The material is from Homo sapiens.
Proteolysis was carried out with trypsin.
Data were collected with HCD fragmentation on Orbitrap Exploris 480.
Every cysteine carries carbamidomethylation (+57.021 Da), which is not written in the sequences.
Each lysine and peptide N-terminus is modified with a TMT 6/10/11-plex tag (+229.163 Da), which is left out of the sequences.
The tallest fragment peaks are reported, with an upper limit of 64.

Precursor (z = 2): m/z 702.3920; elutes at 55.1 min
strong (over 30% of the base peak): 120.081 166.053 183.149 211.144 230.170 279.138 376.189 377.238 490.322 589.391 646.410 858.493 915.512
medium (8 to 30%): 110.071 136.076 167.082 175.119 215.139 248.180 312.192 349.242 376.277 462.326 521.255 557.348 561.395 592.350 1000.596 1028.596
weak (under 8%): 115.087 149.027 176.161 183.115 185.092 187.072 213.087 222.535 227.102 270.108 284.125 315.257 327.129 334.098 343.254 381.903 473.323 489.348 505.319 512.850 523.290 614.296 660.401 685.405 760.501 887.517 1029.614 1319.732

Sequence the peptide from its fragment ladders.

The neutral mass is 1402.769 Da for the 2+ precursor at m/z 702.3920.

Starting from water plus a proton (19.018), the y series reads from the C-terminus:
y1 166.053: +147.035 = M(+15.99)
y2 279.138: +113.085 = L/I
y3 376.189: +97.051 = P
From the last y ion to the intact peptide (MH+): 1027.59 = a gap (residues unknown)

b-ion ladder, read starting at the N-terminus, from a single proton (1.007):
b1 377.238: +376.231 = F with the terminal +229.16
b2 490.322: +113.084 = L/I
b3 589.391: +99.069 = V
b4 646.410: +57.019 = G
b6 858.493: +212.083 = possibly D + P (order not shown)
b7 915.512: +57.019 = G
b8 1028.596: +113.084 = L/I
Subtracting water and the last b ion from MH+: 357.17 = a gap (residues unknown)

Putting the steps together: FLVG(212.083 Da)GLPLM[Oxidation]. This is not a full sequence. Each L may be isoleucine.

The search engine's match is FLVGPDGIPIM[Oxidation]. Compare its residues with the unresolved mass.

Gap 212.083 -> PD (212.080)
Calculated mass 1402.773 Da; observed 1402.769 Da.

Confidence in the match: very high, 99%
Ion assignments:
120.08 → F immonium
166.05 → y1
183.15 → internal IP-CO
185.09 → internal PD-CO
211.14 → internal IP
213.09 → internal PD
215.14 → y2-CH4SO
230.17 → tag ion
270.11 → internal GPD
279.14 → y2
312.19 → y3-CH4SO
327.13 → internal GPDG
349.24 → a1
376.19 → y3
377.24 → b1
462.33 → a2
490.32 → b2
561.40 → a3
589.39 → b3
646.41 → b4
858.49 → b6
887.52 → a7
915.51 → b7
1000.60 → a8
1028.60 → b8